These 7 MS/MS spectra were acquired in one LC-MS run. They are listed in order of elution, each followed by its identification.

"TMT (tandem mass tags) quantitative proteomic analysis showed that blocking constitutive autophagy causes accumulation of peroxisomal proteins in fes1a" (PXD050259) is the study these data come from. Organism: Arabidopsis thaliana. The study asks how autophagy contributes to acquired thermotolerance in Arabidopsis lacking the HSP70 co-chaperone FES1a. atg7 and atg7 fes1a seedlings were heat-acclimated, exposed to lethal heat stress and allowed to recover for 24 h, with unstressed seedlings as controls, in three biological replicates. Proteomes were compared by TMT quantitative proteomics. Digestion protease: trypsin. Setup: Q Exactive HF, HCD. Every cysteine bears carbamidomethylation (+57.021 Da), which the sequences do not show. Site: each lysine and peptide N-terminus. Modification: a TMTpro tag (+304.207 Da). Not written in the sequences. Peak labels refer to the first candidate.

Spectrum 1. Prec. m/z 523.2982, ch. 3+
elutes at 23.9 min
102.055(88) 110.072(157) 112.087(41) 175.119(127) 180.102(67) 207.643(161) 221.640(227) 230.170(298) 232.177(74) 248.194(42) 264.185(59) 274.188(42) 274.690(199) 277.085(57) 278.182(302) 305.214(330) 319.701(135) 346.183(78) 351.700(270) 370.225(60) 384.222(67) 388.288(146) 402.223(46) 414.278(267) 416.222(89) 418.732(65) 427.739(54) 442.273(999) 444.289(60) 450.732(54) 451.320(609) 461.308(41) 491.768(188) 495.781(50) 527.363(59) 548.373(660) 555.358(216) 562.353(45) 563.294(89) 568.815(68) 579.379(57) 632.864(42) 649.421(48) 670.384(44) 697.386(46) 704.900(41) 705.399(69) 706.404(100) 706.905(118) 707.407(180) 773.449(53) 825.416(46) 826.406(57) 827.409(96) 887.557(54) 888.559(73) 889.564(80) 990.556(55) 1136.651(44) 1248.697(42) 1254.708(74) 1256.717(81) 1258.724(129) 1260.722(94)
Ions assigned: y1 451.32 | y2 548.37 | y2++ 274.69 | y3 649.42 | b1 442.27 | b1++ 221.64 | b2 555.36 | b2++ 278.18 | b3++ 351.70 | b4++ 416.22 | b5-H2O++ 450.73 | a1 414.28 | a2 527.36 | internal M(+15.99)E 277.09 | imm(E) 102.06 | imm(H) 110.07 | cleaved tag 305.21
Candidates, best first:
- HLM(+15.99)ESTPK at M+1 [99%]

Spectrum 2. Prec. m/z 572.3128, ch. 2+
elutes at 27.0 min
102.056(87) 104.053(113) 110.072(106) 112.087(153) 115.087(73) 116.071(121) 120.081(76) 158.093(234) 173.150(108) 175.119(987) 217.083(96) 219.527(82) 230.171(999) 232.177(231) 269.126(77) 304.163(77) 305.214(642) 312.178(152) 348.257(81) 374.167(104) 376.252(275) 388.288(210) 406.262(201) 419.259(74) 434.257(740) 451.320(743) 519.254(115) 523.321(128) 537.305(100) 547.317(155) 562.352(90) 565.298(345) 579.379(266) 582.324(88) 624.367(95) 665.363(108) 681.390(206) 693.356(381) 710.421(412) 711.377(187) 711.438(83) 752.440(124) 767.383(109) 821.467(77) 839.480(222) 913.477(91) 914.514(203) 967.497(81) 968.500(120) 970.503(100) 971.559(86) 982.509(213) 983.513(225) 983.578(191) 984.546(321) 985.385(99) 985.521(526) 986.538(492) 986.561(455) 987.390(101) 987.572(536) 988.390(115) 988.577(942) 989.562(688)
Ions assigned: y1 175.12 | y2 304.16 | y5 519.25 | b1 376.25 | b2 523.32 | b3 624.37 | b4 681.39 | b7 968.50 | y1-NH3 158.09 | y3-NH3 374.17 | a1 348.26 | imm(E) 102.06 | imm(R-NH3) 112.09 | imm(F) 120.08 | cleaved tag 305.21
Candidates, best first:
- AFTGASER at M+1 [99%]

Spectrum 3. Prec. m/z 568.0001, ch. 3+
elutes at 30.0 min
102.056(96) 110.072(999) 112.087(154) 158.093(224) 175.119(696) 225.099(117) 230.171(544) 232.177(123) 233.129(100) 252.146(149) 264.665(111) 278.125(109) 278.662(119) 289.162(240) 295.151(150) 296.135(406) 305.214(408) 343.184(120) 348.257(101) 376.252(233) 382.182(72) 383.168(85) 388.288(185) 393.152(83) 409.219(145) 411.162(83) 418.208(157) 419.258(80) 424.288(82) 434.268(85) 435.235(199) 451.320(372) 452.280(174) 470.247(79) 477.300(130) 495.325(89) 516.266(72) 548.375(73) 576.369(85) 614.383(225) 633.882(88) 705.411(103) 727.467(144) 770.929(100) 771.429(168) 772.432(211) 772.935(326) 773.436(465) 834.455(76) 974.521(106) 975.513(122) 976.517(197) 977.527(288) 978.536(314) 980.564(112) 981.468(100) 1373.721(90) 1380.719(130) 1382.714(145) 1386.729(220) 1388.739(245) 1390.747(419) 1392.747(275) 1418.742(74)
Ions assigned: y1 175.12 | y3 435.24 | y4++ 434.27 | b1 376.25 | b2 477.30 | b3 576.37 | b4 705.41 | b5 834.46 | b6++ 633.88 | y1-NH3 158.09 | y3-NH3 418.21 | a1 348.26 | a3 548.38 | imm(E) 102.06 | imm(R-NH3) 112.09 | cleaved tag 305.21
Candidates, best first:
- ATVEEKPYR at M+1 [99%]

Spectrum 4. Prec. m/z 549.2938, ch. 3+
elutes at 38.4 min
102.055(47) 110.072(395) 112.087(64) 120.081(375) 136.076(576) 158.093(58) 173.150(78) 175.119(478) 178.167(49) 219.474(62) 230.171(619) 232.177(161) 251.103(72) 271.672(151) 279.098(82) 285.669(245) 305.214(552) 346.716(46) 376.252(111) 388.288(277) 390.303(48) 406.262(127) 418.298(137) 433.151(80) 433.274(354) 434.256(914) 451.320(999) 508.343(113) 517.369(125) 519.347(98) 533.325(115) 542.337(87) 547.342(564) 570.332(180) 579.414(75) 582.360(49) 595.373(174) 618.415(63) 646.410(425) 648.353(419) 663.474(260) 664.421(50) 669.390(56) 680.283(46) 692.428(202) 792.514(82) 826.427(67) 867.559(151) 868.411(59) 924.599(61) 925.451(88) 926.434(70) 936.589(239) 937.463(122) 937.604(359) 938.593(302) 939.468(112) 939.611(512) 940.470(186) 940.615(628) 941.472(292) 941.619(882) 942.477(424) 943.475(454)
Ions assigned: y1 451.32 | y2 582.36 | y3 669.39 | b1 376.25 | b2 433.27 | b3 570.33 | b3++ 285.67 | a3 542.34 | imm(E) 102.06 | imm(H) 110.07 | imm(F) 120.08 | cleaved tag 305.21
Candidates, best first:
- AGHFEESMK at M+2 [98%]

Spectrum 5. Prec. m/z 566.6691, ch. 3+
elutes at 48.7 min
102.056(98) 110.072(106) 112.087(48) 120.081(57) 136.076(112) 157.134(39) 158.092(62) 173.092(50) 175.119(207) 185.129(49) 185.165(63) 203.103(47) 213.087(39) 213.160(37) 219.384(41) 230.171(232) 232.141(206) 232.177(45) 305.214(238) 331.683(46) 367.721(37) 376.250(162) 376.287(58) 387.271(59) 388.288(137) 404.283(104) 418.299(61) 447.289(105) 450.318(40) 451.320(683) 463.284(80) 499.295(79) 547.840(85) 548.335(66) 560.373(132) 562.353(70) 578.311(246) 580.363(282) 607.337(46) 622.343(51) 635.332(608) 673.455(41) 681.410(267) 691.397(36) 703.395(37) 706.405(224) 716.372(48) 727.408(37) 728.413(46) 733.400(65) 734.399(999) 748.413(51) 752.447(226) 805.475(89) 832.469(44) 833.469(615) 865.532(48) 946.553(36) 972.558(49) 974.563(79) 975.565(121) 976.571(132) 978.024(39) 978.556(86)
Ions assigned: y1 451.32 | y2 580.36 | y3 681.41 | y4 752.45 | y5 865.53 | b1 376.25 | b2 463.28 | b3 578.31 | b4 635.33 | b5 734.40 | b6 833.47 | b7 946.55 | y2-H2O 562.35 | y4-H2O++ 367.72 | a4 607.34 | a5 706.41 | a6 805.48 | internal IA-CO 157.13 | internal AT 173.09 | internal IA 185.13 | internal VI-CO 185.17 | internal VI 213.16 | imm(E) 102.06 | cleaved tag 305.21
Candidates, best first:
- ASN(+0.98)GVVIATEK [99%]

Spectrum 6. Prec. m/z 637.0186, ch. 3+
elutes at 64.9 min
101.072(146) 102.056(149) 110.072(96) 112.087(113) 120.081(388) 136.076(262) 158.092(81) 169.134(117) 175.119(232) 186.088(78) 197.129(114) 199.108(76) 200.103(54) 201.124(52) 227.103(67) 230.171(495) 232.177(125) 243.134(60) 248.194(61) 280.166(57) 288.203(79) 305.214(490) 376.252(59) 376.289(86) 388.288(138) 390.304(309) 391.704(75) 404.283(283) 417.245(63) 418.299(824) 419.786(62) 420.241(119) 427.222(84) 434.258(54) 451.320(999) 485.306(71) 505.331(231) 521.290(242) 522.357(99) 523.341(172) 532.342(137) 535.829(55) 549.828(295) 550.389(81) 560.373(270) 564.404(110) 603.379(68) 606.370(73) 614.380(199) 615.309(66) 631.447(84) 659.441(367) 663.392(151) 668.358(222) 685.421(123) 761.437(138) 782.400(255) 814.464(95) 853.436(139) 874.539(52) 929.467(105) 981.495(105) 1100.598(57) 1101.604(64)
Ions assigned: y1 451.32 | y2 614.38 | y3 685.42 | y4 814.46 | b1 420.24 | b2 521.29 | b3 668.36 | b4 782.40 | b5 853.44 | b6 981.50 | imm(Q) 101.07 | imm(E) 102.06 | imm(F) 120.08 | imm(Y) 136.08 | cleaved tag 305.21
Candidates, best first:
- DTFNAQIEAYK at M+1 [99%]

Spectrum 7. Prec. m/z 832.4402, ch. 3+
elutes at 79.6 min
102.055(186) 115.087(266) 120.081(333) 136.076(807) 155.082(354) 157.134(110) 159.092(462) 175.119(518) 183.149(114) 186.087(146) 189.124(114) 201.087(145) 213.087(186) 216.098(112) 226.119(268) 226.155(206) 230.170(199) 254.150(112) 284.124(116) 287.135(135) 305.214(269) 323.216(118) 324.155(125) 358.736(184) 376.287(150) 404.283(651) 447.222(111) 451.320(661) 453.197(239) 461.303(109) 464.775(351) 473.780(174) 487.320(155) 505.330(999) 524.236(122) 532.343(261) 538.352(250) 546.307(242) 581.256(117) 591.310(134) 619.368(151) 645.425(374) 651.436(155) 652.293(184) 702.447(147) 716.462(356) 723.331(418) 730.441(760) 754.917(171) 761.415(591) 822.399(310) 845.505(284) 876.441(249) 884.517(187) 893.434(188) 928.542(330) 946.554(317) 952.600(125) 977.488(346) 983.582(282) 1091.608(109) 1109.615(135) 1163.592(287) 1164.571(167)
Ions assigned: y2 189.12 | b1 404.28 | b2 532.34 | b3 645.43 | b4 716.46 | b5 845.51 | b6 946.55 | b7 1109.62 | b6-H2O 928.54 | b7-H2O 1091.61 | a1 376.29 | internal SQA 287.14 | imm(E) 102.06 | imm(Y) 136.08 | cleaved tag 305.21
Candidates, best first:
- VQLAETYLSQAALGDANADAIG [90%]